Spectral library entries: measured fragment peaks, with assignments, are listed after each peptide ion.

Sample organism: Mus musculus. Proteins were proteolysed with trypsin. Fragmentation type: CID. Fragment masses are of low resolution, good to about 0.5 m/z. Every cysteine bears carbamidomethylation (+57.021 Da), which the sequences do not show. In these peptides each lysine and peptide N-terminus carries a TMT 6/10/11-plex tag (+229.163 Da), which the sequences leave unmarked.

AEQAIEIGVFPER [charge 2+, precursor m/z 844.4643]
301.22 109 b1
389.25 117
401.34 96 y3
402.31 75
430.28 217 b2
502.32 113
531.31 93 y4-NH3
545.40 76
548.33 134 y4
558.37 157 b3
593.84 323
629.38 258 b4
704.46 241 y6
711.46 98
713.54 76
714.64 115
731.39 113
742.42 344 b5
770.17 98
772.70 75
773.49 137
780.42 104
782.40 103
786.57 75
791.43 79
799.57 94 y7-H2O
800.56 147 y7-NH3
801.59 308
808.48 150
811.59 78
812.55 709
814.57 88
816.43 212
817.45 438 y7
818.29 124 y7 isotope
822.83 236
823.76 148
826.56 999
827.60 342
830.26 173
835.69 289 prec-H2O²⁺
871.59 462 b6
946.60 240 y8
984.75 236 b7
1041.67 281 b8
1059.66 217 y9
1089.73 76
1130.69 270 y10
1140.80 394 b9
1186.79 823
1187.96 77
1188.67 85
1240.85 89
1241.76 98 y11-NH3
1258.78 300 y11
1287.77 242 b10
1387.82 221 y12
1458.93 113
1513.93 115 b12
1529.87 85
1530.93 95
1531.87 117
1532.95 212
1533.90 224
Match confidence: secure

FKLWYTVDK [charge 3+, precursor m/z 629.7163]
230.17 88
353.78 51
368.00 146 b2²⁺
376.30 347 y1
377.31 108
410.49 141
424.51 250 b3²⁺
491.35 175 y2
492.38 40 y2 isotope
495.85 47
503.63 261
517.66 642 b4²⁺
565.83 44
585.36 122
586.26 48
590.45 156 y3
591.40 107
593.10 35
599.23 649 b5²⁺
600.19 46
606.43 48
608.08 69
609.38 82
612.20 43
613.44 35
614.65 46
615.47 231
618.06 53
619.03 41
620.91 111
623.24 33
624.09 240 prec-H2O³⁺
635.84 61
640.98 55
649.78 343 b6²⁺
655.41 34
658.46 35
665.13 44
676.75 60
685.10 64
690.41 130 b7-NH3²⁺ or b7-H2O²⁺
691.54 243 y4
692.52 166
699.37 151 b7²⁺
708.36 40
710.77 49
743.61 33
756.85 779 b8²⁺
757.77 62
766.04 77
820.92 35
830.05 151
854.51 266 y5
855.58 181 y5 isotope
857.24 77
858.40 129
865.86 462
866.92 999
867.62 533
868.63 36
886.56 51
1034.77 40
1040.67 73 y6
1041.66 71
Match confidence: secure

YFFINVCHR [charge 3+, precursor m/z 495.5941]
175.12 32 y1
186.18 25
221.49 22
228.20 35
230.22 49
286.10 67
287.45 24
289.12 23
312.38 100 y2
334.70 25
343.16 184 y5²⁺
344.00 49
378.34 24
380.33 25
396.24 43
399.84 101 y6²⁺
400.76 120 b4²⁺
421.54 21
428.91 26
457.88 38 b5²⁺
459.51 59
460.22 24
465.54 27
471.27 44
472.23 495 y3
473.28 69
474.30 41
475.15 23
477.35 72
478.34 38
479.39 39
481.58 52
483.32 24
484.08 47
486.77 105
489.96 906 prec-H2O³⁺
491.05 43
507.32 52 b6²⁺
517.54 22
540.32 241 b2
571.33 290 y4
572.10 34
576.49 21
581.20 27
583.45 52
607.13 95
628.38 25
655.95 42 b8²⁺
656.77 26
664.08 45
665.21 114
666.13 59
668.34 36
685.35 613 y5
686.28 60 y5 isotope
687.48 999 b3
688.77 37
696.32 91
798.47 60 y6
800.56 310 b4
809.48 24
914.60 282 b5
915.58 41 b5 isotope
1013.68 62 b6
Match confidence: secure